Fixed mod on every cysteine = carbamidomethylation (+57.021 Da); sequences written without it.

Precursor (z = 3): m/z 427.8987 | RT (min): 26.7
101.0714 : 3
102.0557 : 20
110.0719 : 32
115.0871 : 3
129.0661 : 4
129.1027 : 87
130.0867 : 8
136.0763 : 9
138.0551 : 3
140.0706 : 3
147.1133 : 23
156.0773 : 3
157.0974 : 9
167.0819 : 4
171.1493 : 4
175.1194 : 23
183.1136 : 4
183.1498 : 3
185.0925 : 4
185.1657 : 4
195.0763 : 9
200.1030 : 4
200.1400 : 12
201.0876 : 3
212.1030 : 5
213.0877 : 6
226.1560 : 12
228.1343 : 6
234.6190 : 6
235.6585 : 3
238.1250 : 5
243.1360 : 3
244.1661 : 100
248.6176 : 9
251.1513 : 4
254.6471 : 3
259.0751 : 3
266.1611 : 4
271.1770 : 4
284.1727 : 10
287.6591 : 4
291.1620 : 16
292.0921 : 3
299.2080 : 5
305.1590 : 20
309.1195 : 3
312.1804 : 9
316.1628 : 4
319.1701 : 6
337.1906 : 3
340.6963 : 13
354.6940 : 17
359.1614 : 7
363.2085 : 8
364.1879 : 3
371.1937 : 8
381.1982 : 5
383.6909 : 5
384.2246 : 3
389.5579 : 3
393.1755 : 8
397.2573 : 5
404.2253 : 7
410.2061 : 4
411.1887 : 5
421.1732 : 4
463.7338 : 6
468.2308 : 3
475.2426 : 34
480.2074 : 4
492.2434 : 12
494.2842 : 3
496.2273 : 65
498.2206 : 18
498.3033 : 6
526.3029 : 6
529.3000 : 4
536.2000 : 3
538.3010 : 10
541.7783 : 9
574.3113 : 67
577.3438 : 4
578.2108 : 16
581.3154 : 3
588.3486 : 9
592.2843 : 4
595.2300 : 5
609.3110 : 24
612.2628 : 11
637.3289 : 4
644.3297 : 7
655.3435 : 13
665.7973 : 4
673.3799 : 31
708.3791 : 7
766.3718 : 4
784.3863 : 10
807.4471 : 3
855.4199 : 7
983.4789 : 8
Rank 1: DSRHIVVYHR
Chance of being right: 0.98
Alternative assignments: nothing close
Modified residues: none
Precursor error: +0.4 ppm
Explained intensity: 37%
Bond coverage: 7 of 9
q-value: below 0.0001
Protein match: Carnitine O-palmitoyltransferase 1, liver isoform (Cpt1a, P97742)
Location: 330-339
Precursor neutral mass: 1280.674 Da
Order taken from the database: S2-H4
Peak identities: y1 (175.1194), y2 (312.1804), y3 (475.2426), y3 2+ (238.1250), y4 (574.3113), y4 2+ (287.6591), y5 (673.3799), y5 2+ (337.1906), y9 3+ (389.5579), b4 (496.2273), b4 2+ (248.6176), b5 (609.3110), b5 2+ (305.1590), b6 (708.3791), b6 2+ (354.6940), b7 (807.4471), b7 2+ (404.2253), b5-NH3 (592.2843), a4 (468.2308), a5 (581.3154), int. SRH (381.1982), int. SRHI (494.2842), immonium H (110.0719), immonium Y (136.0763)
Looks chimeric with: AKVGAAEEELHK (3+, m/z 427.90): y1 (147.1133), b2 (200.1400), y2 (284.1727), b3 (299.2080), y3 (397.2573), b6 (498.3033), y4 (526.3029), y5 (655.3435), y6 (784.3863), y7 (855.4199), y9 (983.4789)

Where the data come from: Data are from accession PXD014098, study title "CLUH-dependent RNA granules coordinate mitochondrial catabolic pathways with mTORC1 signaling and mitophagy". The sample under study is from Mus musculus. Proteins extracted in 4% SDS, acetone precipitated, reduced/alkylated, LysC/trypsin digested, SDB-RPS StageTip desalted; Easy nLC 1000 with 50 cm C18 column, 240 min gradient, Q Exactive Plus DDA top10 HCD; MaxQuant LFQ. Conditions of this sample: material: primary hepatocytes; genotype: liver-specific Cluh knockout. The proteins had been digested by trypsin. Frag. method: HCD.